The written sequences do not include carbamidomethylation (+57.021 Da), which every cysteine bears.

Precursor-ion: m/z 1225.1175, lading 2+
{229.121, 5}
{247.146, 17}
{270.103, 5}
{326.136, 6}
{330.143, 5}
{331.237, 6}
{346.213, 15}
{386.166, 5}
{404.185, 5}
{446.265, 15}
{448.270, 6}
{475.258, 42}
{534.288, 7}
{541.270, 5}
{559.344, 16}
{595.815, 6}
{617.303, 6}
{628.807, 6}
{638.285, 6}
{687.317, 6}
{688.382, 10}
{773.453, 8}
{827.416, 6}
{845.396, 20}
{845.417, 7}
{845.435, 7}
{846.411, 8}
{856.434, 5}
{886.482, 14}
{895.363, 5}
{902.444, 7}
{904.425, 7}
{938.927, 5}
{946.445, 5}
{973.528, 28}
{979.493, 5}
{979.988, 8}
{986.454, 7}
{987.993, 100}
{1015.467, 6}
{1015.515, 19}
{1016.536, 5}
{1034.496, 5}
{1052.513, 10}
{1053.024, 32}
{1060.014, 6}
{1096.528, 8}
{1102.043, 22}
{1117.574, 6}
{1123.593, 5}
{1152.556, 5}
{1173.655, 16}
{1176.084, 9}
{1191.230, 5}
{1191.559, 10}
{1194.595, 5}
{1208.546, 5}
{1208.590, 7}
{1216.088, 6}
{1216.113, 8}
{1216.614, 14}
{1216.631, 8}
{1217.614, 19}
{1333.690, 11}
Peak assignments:
mz,ion
331.237,y3 +AIK
446.265,y4 +D
559.344,y5 +L
886.482,y8 +NNV
973.528,y9 +S
1173.655,y11 +SL
1333.690,y12 +C
987.993,y19++
1052.513,y20++ +E
1102.043,y21++ +V
247.146,b2 +VF
346.213,b3 +V
475.258,b4 +E
845.396,b8
1015.515,b10 +GL
979.493,y19-NH3++
1216.113,parent-H2O++
1216.614,parent-NH3++
979.988,y19-NH3++ M+1
Likeliest peptide: VFVEPDGTGLTCSLSNNVLDAIK, probability 0.99
PTMs: only the fixed ones | Molecular formula: C106H173N27O37S | Matched intensity: 55% | Protein match: Peroxiredoxin-5 (XAT740_LOCUS26756, A0A815ANZ9) | Residues: 168-190 | Precursor neutral mass: 2448.220 Da

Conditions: Sample species: Adineta vaga. Conditions of this sample: material: whole animal soluble protein extract. Peptides were produced with trypsin as the protease. The instrument used was timsTOF Pro.